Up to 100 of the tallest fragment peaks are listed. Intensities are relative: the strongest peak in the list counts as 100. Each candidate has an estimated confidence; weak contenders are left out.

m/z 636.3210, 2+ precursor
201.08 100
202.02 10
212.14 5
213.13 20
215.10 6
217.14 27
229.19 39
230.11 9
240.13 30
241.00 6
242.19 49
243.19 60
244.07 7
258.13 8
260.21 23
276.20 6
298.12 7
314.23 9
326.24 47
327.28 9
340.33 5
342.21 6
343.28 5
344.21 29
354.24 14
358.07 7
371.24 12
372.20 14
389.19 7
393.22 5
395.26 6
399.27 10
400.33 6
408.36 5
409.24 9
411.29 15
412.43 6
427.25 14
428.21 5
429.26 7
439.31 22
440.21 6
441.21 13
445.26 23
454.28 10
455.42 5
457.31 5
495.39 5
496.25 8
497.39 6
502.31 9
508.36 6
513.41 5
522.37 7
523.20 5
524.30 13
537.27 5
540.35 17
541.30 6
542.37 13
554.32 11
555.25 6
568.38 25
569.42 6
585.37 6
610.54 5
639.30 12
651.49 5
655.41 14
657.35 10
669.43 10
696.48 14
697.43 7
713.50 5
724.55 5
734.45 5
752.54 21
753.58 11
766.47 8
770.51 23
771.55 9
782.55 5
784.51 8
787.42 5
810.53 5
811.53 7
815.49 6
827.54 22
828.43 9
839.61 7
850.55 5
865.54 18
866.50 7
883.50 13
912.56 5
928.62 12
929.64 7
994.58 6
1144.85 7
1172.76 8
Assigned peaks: {"a2": 201.08, "b2": 229.19, "y2-18": 242.19, "y2-17 or y4-17^2+": 243.19, "y2": 260.21, "b3-18": 326.24, "b3": 344.21, "y3-18": 371.24, "y3-17": 372.20, "y3": 389.19, "b4-18": 427.25, "b4-18 isotope": 428.21, "b4": 445.26, "y4": 502.31, "b5-18": 524.30, "b5": 542.37, "b6-18": 639.30, "b6": 657.35, "y6-17": 713.50, "b7": 770.51, "b7 isotope": 771.55, "y7-17": 810.53, "y7": 827.54, "y7 isotope": 828.43, "b8-18": 865.54, "b8-18 isotope": 866.50, "b8": 883.50, "y8": 928.62, "y8 isotope": 929.64, "b9-18": 994.58}
Candidate peptides:
- DLDTPDLLEQL (very strong)
Formula: C55H90N12O22
Theoretical neutral mass: 1270.6293 Da
Explained intensity: 50%
Bond coverage: 8 of 10
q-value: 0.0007
Observed mass: 1270.627 Da
Peptide ends: one end was not made by the enzyme
Order taken from the database: D1-L2, Q10-L11

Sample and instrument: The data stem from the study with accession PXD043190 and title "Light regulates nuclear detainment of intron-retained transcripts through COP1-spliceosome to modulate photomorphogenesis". The sample derives from Arabidopsis thaliana. Sample conditions: genotype: DCS4 overexpression (Flag tag); treatment: immunoprecipitation bait DCS4 (Flag tag). The protein sample was treated with trypsin for digestion. Recorded with HCD fragmentation (instrument: Orbitrap Fusion). The fragment scans are low resolution (about ±0.5 m/z).